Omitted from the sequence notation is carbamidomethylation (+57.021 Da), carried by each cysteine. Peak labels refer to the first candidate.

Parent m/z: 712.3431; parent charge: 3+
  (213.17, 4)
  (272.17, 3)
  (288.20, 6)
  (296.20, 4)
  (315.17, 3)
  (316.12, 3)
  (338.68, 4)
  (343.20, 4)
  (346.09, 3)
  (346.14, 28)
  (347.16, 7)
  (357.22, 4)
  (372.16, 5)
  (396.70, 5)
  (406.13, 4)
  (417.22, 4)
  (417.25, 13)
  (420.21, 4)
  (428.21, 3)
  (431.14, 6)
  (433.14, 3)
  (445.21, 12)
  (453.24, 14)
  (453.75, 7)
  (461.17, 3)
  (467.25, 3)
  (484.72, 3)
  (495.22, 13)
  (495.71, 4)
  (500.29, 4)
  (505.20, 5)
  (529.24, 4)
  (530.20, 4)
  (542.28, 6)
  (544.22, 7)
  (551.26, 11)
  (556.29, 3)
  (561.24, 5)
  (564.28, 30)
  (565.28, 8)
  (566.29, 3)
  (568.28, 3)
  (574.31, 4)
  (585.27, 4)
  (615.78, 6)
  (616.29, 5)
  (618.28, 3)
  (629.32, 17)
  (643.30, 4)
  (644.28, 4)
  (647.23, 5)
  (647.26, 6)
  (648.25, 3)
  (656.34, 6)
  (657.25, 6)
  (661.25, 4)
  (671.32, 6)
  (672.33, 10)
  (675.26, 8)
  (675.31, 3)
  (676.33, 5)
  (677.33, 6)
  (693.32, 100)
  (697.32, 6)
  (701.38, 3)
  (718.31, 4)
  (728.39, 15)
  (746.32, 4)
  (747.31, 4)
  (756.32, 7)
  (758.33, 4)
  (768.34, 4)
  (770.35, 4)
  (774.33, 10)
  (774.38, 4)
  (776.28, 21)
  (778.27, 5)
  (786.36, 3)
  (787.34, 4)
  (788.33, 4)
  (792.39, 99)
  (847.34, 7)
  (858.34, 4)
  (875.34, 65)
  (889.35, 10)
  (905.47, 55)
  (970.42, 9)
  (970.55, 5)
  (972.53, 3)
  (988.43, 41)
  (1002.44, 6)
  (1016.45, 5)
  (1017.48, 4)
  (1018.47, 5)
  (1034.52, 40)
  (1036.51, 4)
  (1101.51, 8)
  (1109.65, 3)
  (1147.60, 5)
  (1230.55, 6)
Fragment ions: y2+ +IR at 288.20, y3+ +E at 417.25, y4+ +M[Oxidation] at 564.28, y5+ +E at 693.32, y5++ at 347.16, y6+ +V at 792.39, y6++ at 396.70, y7+ +L at 905.47, y7++ at 453.24, y8+ +E at 1034.52, y9+ +L at 1147.60, y9++ at 574.31, y17++ at 1018.47, b3+ +VDM at 346.14, b4+ +V at 445.21, b6+ +DD at 675.26, b8+ +AE at 875.34, b9+ +L at 988.43, b10+ +L at 1101.51, b11+ +E at 1230.55, y5-CH4SO+ at 629.32, y5-H2O+ at 675.31, y6-CH4SO+ at 728.39, y6-H2O+ at 774.38, y8-NH3+ at 1017.48, b6-H2O+ at 657.25, b9-H2O+ at 970.42, a4+ at 417.22, a8+ at 847.34, internal DAE at 316.12, internal EM[Oxidation]E at 406.13, internal DDAE at 431.14, internal DMVD at 461.17, internal VEM[Oxidation]E at 505.20
Possible sequences:
* VDMVDDAELLELVEM[Oxidation]EIR | 0.99
PTMs: oxidation on M15 | Molecular formula: C90H151N21O34S2 | Mass error: -4.6 ppm | Cleavages seen: 13 of 17 | Stretches of unproven order: D2-M3, A7-E8, I17-R18

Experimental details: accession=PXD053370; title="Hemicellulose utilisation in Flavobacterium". Organism(s): Flavobacterium sp. F52. Recorded for this sample: strain: DSM2064 (UW101); material: whole cells; medium: minimal A medium with xyloglucan. Digested with trypsin. Note that the instrument was Orbitrap Fusion.